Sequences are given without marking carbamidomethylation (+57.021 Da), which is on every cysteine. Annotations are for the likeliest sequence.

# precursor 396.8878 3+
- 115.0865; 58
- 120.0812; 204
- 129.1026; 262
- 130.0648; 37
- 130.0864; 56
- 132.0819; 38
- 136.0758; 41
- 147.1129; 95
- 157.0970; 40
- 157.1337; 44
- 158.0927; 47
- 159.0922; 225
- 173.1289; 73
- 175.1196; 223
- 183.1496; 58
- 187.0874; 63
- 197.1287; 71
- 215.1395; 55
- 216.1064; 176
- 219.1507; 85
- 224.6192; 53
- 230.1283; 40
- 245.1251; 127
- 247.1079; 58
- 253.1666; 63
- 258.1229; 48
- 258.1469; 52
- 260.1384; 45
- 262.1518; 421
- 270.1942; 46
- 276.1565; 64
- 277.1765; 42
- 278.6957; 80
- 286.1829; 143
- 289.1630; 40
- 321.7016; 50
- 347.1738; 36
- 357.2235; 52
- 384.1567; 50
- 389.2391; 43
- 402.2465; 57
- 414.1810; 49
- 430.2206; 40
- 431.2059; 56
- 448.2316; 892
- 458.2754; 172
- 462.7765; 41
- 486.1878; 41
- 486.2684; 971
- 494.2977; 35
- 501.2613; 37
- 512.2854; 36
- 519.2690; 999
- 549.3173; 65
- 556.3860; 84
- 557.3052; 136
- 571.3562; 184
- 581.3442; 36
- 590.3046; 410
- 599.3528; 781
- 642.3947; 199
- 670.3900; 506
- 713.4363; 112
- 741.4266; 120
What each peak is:
519.2690 y4
486.2684 b4
448.2316 y3
599.3528 b5
670.3900 b6
262.1518 y2
590.3046 y5
159.0922 W immonium
175.1196 y1
642.3947 a6
571.3562 a5
216.1064 y3-NH3(2+)
458.2754 a4
245.1251 y2-NH3
741.4266 b7
713.4363 a7
253.1666 b2-NH3
431.2059 y3-NH3
224.6192 y3(2+)
357.2235 b3
258.1229 AW internal
158.0927 y1-NH3
270.1942 b2
260.1384 y4(2+)
430.2206 y3-H2O
230.1283 AW-CO internal
501.2613 y4-H2O
581.3442 b5-H2O
Top candidate: LRSELAAWSR 0.99
Modifications: none | Formula: C52H85N17O15 | Calculated monoisotopic mass: 1187.6411 Da | Explained intensity: 74% | Bond coverage: 8 of 9 | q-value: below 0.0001 | Order not shown by the fragments: L1-R2

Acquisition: The proteins were cleaved with trypsin. Recorded with HCD fragmentation (instrument: Orbitrap Fusion Lumos).